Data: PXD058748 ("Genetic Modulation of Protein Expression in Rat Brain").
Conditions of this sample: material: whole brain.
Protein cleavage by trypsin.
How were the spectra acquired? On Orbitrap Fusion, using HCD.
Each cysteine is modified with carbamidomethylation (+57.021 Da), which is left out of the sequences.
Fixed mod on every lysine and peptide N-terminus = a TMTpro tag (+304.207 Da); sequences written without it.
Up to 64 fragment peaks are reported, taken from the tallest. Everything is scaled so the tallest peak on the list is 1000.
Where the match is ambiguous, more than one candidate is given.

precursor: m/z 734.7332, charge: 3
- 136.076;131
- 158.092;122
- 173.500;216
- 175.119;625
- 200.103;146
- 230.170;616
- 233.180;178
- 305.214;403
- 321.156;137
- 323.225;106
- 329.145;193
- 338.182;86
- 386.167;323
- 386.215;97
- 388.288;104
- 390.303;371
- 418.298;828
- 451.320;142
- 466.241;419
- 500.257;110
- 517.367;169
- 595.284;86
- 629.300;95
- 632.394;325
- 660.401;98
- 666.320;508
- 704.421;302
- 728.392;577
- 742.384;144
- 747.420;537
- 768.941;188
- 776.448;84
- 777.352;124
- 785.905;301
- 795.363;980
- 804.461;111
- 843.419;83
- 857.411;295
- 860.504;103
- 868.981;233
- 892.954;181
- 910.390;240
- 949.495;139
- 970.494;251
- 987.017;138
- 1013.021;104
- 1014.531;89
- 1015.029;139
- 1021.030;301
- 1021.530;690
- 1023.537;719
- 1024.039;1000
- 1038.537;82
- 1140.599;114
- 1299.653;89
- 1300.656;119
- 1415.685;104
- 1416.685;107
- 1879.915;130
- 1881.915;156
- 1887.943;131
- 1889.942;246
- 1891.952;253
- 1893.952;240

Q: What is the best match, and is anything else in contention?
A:
- IVDDLKDEAEQYR (0.99)

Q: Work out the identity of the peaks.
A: {"imm. Y": 136.076, "y1-NH3": 158.092, "y1": 175.119, "cleaved tag": 305.214, "y2-NH3": 321.156, "int AEQ": 329.145, "y2": 338.182, "a1": 390.303, "b1": 418.298, "y3": 466.241, "b2": 517.367, "y4": 595.284, "b3": 632.394, "y5": 666.320, "b7++": 704.421, "y9++": 728.392, "b4": 747.420, "b8++": 768.941, "int DDLK": 776.448, "y6-H2O": 777.352, "y10++": 785.905, "y6": 795.363, "b9++": 804.461, "y11++": 843.419, "b5": 860.504, "b10++": 868.981, "y12++": 892.954, "y7": 910.390}

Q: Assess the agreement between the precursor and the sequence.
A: The theoretical value, m/z 734.7348, yields a relative error of -2.1 ppm.

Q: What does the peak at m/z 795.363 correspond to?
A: The signal at m/z 795.363 corresponds to y6, namely the last 6 residues (EAEQYR), charge 1+.

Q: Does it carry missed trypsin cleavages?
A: Missed cleavages: 1; C-terminal to K6.